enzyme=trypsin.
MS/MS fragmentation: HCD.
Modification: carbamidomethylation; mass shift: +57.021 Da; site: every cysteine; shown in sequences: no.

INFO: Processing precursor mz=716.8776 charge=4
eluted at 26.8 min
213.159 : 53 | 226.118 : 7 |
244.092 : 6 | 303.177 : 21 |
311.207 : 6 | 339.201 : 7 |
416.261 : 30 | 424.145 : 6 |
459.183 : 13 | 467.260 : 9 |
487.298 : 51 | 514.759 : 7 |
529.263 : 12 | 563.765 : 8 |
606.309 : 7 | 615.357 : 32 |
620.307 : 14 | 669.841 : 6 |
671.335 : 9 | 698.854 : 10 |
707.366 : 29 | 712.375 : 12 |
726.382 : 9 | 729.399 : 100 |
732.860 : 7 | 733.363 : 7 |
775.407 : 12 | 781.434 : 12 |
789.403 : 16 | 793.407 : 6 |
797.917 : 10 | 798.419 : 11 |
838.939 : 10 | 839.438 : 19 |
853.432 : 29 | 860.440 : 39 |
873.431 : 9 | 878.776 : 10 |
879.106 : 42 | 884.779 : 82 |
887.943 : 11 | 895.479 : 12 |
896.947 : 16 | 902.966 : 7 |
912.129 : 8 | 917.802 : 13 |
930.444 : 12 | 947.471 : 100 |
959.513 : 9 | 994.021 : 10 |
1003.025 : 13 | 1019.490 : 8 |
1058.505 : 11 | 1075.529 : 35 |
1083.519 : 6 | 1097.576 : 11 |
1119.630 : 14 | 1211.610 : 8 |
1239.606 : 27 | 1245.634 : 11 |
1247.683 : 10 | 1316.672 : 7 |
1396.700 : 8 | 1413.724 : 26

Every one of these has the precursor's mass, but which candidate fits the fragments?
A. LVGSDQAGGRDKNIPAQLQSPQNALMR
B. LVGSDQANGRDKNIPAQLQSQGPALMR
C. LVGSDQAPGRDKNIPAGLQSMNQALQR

C; LVGSDQAPGRDKNIPAGLQSMNQALQR. Matched b and y ions by option: 6 for A, 6 for B and 25 for C.

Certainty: almost certain
Annotated peaks:
729.399: y(6)
947.471: y(8)
884.779: y(25)^3
213.159: b(2)
487.298: y(4)
860.440: y(7)
1075.529: y(9)
615.357: y(5)
416.261: y(3)
707.366: y(13)^2
1413.724: y(13)
303.177: y(2)
839.438: b(17)^2 M+1
917.802: y(26)^3
1003.025: b(20)^2
930.444: y(8)-17
895.479: b(18)^2
712.375: parent-18^4
529.263: y(9)-18^2
1245.634: y(11)
798.419: y(22)^3
1058.505: y(9)-17
1097.576: y(20)^2
994.021: b(20)-18^2
838.939: b(17)^2
698.854: y(13)-17^2
726.382: b(14)^2
467.260: internal PAGLQ
671.335: b(7)
959.513: b(19)^2
1396.700: y(13)-17
226.118: internal APG
1316.672: y(12)
339.201: b(4)-18
669.841: b(13)^2
244.092: internal DQ
793.407: b(23)^3